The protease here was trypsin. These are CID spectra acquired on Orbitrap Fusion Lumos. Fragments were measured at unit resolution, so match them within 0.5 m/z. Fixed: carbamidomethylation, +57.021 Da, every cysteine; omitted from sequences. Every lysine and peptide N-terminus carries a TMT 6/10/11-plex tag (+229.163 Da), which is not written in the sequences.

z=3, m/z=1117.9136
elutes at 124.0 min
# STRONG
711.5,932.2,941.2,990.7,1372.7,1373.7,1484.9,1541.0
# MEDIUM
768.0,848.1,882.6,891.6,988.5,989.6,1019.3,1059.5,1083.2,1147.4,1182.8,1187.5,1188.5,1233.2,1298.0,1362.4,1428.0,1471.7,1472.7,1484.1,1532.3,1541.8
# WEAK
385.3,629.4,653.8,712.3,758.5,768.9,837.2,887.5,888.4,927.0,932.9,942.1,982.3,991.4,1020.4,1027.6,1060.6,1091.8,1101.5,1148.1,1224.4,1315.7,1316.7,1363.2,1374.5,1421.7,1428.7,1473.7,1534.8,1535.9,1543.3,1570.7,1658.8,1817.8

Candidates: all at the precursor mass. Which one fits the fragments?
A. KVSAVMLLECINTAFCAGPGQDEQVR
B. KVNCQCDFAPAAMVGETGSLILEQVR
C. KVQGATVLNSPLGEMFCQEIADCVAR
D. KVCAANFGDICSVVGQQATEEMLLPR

Final answer: D, KVCAANFGDICSVVGQQATEEMLLPR. The number of matched b and y ions is 6 for A, 2 for B, 1 for C and 31 for D.

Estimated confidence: 99%
Assigned peaks: y3 at 385.3, y5 at 629.4, b8²⁺ at 653.8, b9²⁺ at 711.5, y6 at 758.5, b10²⁺ at 768.0, b11²⁺ at 848.1, b12-H2O²⁺ at 882.6, y7 at 887.5, b12²⁺ at 891.6, b13-H2O²⁺ at 932.2, b13²⁺ at 941.2, b5 or y8 at 988.5, b14²⁺ at 990.7, b15²⁺ at 1019.3, y9 at 1059.5, y9 13C at 1060.6, b16²⁺ at 1083.2, b17²⁺ at 1147.4, b18²⁺ or y21²⁺ at 1182.8, y10 at 1187.5, b19²⁺ at 1233.2, b20²⁺ at 1298.0, y11 at 1315.7, y11 13C at 1316.7, b21²⁺ at 1362.4, y12 at 1372.7, y12 13C at 1373.7, b9 at 1421.7, b22²⁺ at 1428.0, y13 at 1471.7, y13 13C at 1472.7, b23²⁺ at 1484.1, b10 at 1534.8, b10 13C at 1535.9, b24²⁺ at 1541.0, y14 at 1570.7, y16 at 1817.8